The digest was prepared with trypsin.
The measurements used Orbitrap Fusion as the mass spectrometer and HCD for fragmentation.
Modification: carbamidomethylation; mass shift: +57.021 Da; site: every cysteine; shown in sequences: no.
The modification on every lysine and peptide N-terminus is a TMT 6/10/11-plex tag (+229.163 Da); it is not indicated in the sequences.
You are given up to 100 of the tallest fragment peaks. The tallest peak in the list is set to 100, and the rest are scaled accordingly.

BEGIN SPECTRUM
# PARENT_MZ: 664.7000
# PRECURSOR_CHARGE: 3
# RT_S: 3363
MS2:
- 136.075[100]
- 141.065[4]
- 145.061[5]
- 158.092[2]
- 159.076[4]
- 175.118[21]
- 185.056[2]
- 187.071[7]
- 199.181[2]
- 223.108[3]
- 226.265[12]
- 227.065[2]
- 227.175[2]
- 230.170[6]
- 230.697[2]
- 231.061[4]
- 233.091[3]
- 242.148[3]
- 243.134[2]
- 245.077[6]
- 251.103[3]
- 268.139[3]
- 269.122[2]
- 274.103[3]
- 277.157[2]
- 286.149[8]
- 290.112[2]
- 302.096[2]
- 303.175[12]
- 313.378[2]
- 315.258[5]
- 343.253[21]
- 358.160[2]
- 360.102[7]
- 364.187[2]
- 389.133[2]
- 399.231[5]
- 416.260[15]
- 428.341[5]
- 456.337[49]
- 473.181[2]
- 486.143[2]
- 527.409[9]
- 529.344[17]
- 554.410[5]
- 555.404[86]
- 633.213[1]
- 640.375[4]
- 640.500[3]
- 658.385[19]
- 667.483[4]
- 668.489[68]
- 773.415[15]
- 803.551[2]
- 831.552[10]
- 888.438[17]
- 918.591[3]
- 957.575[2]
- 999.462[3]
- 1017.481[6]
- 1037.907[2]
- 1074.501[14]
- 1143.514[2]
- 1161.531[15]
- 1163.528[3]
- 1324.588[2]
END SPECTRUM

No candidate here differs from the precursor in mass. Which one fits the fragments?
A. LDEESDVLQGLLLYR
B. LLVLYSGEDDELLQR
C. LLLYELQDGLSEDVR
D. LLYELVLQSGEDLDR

LLVLYSGEDDELLQR, choice B.

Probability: 99%
Marked peaks:
136.075  imm Y
145.061  SG internal
158.092  y1-NH3+
159.076  GE-CO internal
175.118  y1+
187.071  GE internal
199.181  LL-CO internal
223.108  YS-CO internal
227.065  ED-H2O internal
227.175  LL internal
230.170  cleaved tag
231.061  DD internal
233.091  YS-H2O internal
242.148  LQ internal
243.134  EL internal
245.077  ED internal
251.103  YS internal
274.103  SGE internal
286.149  y2-NH3+
302.096  GED internal
303.175  y2+
315.258  a1+
343.253  b1+
358.160  DEL internal
360.102  EDD internal
364.187  LYS internal
399.231  y3-NH3+
416.260  y3+
428.341  a2+
456.337  b2+
527.409  a3+
529.344  y4+
555.404  b3+
640.375  y5-H2O+
658.385  y5+
668.489  b4+
773.415  y6+
803.551  a5+
831.552  b5+
888.438  y7+
918.591  b6+
999.462  y8-H2O+
1017.481  y8+
1074.501  y9+
1143.514  y10-H2O+
1161.531  y10+
1324.588  y11+